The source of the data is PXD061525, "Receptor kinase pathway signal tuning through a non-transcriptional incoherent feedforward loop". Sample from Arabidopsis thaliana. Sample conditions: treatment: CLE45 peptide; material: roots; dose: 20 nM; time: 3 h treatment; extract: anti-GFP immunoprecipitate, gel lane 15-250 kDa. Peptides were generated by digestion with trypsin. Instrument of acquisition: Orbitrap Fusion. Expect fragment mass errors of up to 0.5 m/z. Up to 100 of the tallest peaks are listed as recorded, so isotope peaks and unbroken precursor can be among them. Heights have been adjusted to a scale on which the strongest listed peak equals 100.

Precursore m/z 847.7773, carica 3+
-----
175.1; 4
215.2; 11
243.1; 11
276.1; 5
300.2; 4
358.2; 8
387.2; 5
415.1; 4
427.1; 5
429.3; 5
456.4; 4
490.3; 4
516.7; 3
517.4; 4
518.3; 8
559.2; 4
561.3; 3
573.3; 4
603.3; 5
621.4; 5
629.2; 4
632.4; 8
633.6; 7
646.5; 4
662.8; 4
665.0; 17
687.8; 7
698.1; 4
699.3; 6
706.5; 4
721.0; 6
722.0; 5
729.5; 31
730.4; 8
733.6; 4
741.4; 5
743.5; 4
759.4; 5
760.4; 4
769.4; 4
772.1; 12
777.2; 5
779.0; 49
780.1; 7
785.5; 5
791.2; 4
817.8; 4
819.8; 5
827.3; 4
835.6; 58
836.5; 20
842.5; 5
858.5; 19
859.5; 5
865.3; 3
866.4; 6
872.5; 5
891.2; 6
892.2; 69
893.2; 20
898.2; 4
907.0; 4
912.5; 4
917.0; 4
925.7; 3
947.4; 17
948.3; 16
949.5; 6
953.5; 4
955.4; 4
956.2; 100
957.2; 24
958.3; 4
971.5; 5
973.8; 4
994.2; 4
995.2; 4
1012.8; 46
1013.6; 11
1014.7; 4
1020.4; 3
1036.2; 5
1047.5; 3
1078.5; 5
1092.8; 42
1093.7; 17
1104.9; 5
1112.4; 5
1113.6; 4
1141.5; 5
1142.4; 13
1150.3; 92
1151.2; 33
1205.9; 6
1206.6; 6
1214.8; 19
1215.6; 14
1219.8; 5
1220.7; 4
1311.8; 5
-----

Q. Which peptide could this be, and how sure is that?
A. LEDC[Carbamidomethyl]LQLLVESNRIPEAALMAR (very high, 99%)

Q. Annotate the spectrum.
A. y17 2+ (956.2) | y20 2+ (1150.3) | y16 2+ (892.2) | y15 2+ (835.6) | y14 2+ (779.0) | y18 2+ (1012.8) | y19 2+ (1092.8) | y13 2+ (729.5) | y21 2+ (1214.8) | y8 (858.5) | y12 2+ (665.0) | b2 (243.1) | a2 (215.2) | b3 (358.2) | y6 (632.4) | b4 (518.3) | b6 (759.4) | y11 2+ (621.4) | b7 (872.5) | b6-H2O (741.4) | y8 13C (859.5) | y9 (971.5) | y9-H2O (953.5) | y1 (175.1) | y4 (490.3) | y5 (561.3)